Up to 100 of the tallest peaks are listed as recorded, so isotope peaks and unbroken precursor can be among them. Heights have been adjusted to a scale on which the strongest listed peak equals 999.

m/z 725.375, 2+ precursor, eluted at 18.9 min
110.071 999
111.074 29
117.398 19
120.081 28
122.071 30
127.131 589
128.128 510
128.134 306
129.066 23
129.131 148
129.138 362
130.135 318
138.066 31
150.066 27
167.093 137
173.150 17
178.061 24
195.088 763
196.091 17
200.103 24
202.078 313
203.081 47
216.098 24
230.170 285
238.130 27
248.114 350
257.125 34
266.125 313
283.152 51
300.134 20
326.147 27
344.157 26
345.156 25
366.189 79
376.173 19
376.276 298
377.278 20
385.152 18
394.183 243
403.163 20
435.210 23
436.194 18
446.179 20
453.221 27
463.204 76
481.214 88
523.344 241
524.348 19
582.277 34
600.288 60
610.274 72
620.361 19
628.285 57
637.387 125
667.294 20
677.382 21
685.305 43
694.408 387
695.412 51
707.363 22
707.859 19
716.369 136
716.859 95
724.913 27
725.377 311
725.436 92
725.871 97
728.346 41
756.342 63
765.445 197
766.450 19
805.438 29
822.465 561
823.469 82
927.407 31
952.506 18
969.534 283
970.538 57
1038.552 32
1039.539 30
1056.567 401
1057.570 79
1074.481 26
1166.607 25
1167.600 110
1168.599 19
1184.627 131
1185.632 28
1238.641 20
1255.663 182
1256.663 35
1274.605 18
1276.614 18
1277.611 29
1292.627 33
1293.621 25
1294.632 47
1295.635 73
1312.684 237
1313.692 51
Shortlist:
1. HGAQSFGAGNFK[+229.1629] | 99%
Modifications: a TMT 6/10/11-plex tag on K12
Molecular formula: C62[13C]4H97N18[15N]O18
Share of listed intensity explained: 89%
Bonds covered: 11 of 11
Observed mass: 1448.735 Da
Residues whose order the peaks leave open: none
What each peak is: 110.071 (H immonium); 111.074 (H immonium isotope); 120.081 (F immonium); 127.131 (reporter); 128.128 (reporter); 128.134 (reporter); 129.066 (internal GA); 129.131 (reporter); 129.138 (reporter); 130.135 (reporter); 167.093 (a2); 195.088 (b2); 196.091 (b2 isotope); 200.103 (internal AQ); 216.098 (internal QS); 230.170 (intact tag); 238.130 (a3); 248.114 (b3-H2O); 257.125 (internal GAQ); 266.125 (b3); 344.157 (internal GAQS); 366.189 (a4); 376.173 (b4-H2O); 376.276 (y1); 377.278 (y1 isotope); 394.183 (b4); 453.221 (a5); 463.204 (b5-H2O); 481.214 (b5); 523.344 (y2); 524.348 (y2 isotope); 600.288 (a6); 610.274 (b6-H2O); 620.361 (y3-NH3); 628.285 (b6); 637.387 (y3); 667.294 (b7-H2O); 677.382 (y4-NH3); 685.305 (b7); 694.408 (y4); 695.412 (y4 isotope); 716.369 (parent-H2O^2+); 716.859 (parent-NH3^2+); 725.377 (parent^2+); 728.346 (a8); 756.342 (b8); 765.445 (y5); 766.450 (y5 isotope); 805.438 (y6-NH3); 822.465 (y6); 823.469 (y6 isotope); 927.407 (b10); 952.506 (y7-NH3); 969.534 (y7); 970.538 (y7 isotope); 1038.552 (y8-H2O); 1039.539 (y8-NH3); 1056.567 (y8); 1057.570 (y8 isotope); 1074.481 (b11); 1166.607 (y9-H2O); 1167.600 (y9-NH3); 1168.599 (y9-NH3 isotope); 1184.627 (y9); 1185.632 (y9 isotope); 1238.641 (y10-NH3); 1255.663 (y10); 1256.663 (y10 isotope); 1312.684 (y11); 1313.692 (y11 isotope)

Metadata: The sample material stems from Chryseobacterium sp. P567. Recorded for this sample: strain: WX1; material: cells; time: 24 h; medium: doxycycline degradation medium. Enzyme: trypsin. Peptides were fragmented with HCD and the spectra were recorded on Orbitrap Exploris 480.